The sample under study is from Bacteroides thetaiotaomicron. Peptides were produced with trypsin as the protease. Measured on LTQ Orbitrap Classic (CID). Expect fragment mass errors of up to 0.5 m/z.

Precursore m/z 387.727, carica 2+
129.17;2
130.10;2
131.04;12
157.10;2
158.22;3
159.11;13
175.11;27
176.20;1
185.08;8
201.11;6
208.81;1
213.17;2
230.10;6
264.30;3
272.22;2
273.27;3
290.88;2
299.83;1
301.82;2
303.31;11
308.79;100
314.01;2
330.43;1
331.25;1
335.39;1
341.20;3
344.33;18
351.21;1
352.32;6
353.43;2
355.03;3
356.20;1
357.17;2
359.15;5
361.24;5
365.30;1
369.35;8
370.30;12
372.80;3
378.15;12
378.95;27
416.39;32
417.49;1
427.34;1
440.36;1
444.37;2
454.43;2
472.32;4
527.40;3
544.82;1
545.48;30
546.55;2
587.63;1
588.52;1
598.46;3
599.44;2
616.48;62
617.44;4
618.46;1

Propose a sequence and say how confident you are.
SAAELKR
Confidence: 0.99
Runners-up: n/a

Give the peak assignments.
131.04: a2+; 158.22: y1-NH3+; 159.11: b2+; 175.11: y1+; 230.10: b3+; 273.27: y4++; 303.31: y2+; 308.79: y5++; 341.20: b4-H2O+; 344.33: y6++; 359.15: b4+; 378.95: prec-H2O++; 416.39: y3+; 417.49: y3+ iso1; 472.32: b5+; 527.40: y4-H2O+; 545.48: y4+; 546.55: y4+ iso1; 598.46: y5-H2O+; 616.48: y5+; 617.44: y5+ iso1